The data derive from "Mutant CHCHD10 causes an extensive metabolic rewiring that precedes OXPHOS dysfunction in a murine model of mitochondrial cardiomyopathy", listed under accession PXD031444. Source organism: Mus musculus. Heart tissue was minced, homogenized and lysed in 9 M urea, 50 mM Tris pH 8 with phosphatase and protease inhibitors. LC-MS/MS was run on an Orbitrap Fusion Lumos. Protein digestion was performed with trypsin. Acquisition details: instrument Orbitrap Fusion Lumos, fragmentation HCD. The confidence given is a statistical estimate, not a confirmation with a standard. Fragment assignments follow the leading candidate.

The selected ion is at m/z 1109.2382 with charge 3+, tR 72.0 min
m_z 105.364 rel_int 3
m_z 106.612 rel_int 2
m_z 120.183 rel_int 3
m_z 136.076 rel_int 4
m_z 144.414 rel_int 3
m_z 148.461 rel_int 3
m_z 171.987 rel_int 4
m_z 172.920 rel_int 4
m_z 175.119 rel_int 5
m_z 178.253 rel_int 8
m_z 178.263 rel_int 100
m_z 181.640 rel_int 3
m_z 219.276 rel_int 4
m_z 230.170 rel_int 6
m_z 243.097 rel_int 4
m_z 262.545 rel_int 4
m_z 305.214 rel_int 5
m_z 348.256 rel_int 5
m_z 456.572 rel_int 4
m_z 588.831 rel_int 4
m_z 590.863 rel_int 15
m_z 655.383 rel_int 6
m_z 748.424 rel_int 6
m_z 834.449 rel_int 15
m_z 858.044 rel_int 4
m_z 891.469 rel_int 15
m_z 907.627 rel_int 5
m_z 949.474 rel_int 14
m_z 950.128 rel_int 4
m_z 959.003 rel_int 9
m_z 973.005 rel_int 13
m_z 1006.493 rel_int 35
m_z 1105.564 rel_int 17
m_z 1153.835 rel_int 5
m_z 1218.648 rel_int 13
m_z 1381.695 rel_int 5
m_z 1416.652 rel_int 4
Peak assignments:
  175.119 y1
  949.474 y8
  1006.493 y9
  1105.564 y10
  1218.648 y11
  907.627 b3
  590.863 b6++
  655.383 b7++
  748.424 b8++
  834.449 b10++
  891.469 b11++
  973.005 b12++
  348.256 a1
  136.076 Imm-Y
  305.214 whole tag
Suggested sequence: (+304.21)-AK(+304.21)VTGDEWGDNYYLVGPYTEQGVR
P(correct): 99%
Could also be: n/a
Modifications: a TMTpro tag on the N-terminus and a TMTpro tag on K2 | Formula: C138[13C]14H227N33[15N]4O46 | Explained intensity: 47% | Bond coverage: 12 of 23 | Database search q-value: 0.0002 | Protein: Glycogen [starch] synthase, muscle (Gys1, Q9Z1E4) | Taxon: Mus musculus | Neutral mass: 3324.693 Da | Order taken from the database: A1-V3, T4-D6, G9-D10, P17-V23